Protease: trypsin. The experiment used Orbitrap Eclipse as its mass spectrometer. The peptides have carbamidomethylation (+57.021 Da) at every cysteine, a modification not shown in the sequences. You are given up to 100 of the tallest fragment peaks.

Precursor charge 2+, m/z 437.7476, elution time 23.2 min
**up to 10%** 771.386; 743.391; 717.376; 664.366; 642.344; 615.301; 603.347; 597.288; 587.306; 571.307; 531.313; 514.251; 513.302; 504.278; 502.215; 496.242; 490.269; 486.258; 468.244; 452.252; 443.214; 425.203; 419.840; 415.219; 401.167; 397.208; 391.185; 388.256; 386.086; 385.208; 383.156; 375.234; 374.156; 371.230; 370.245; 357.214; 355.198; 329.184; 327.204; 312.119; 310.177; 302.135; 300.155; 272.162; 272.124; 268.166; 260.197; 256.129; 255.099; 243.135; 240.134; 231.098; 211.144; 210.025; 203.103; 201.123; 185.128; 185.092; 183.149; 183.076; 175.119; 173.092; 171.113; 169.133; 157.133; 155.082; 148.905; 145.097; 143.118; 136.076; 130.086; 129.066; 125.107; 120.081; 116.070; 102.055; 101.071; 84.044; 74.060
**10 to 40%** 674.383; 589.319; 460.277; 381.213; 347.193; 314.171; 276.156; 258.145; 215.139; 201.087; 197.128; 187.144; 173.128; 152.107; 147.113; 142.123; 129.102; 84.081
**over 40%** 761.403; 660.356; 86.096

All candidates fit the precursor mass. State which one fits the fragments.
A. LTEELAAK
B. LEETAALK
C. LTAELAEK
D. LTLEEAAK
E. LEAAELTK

C - LTAELAEK.

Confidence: almost certain, 99%
Labelled peaks:
  74.060 imm T
  84.044 imm E-H2O
  84.081 imm K-NH3
  86.096 imm L/I
  102.055 imm E
  129.102 y1-H2O
  130.086 y1-NH3
  145.097 int(TA-CO)
  147.113 y1
  155.082 int(TA-H2O)
  157.133 int(LA-CO)
  173.092 int(TA)
  183.076 int(AE-H2O)
  185.128 int(LA)
  187.144 a2
  197.128 b2-H2O
  201.087 int(AE)
  215.139 b2
  243.135 int(EL)
  258.145 y2-H2O
  268.166 b3-H2O
  276.156 y2
  302.135 int(TAE)
  314.171 int(AEL)
  329.184 y3-H2O
  347.193 y3
  385.208 int(AELA)
  397.208 b4-H2O
  415.219 b4
  443.214 int(ELAE)
  460.277 y4
  571.307 y5-H2O
  589.319 y5
  642.344 y6-H2O
  660.356 y6
  743.391 y7-H2O
  761.403 y7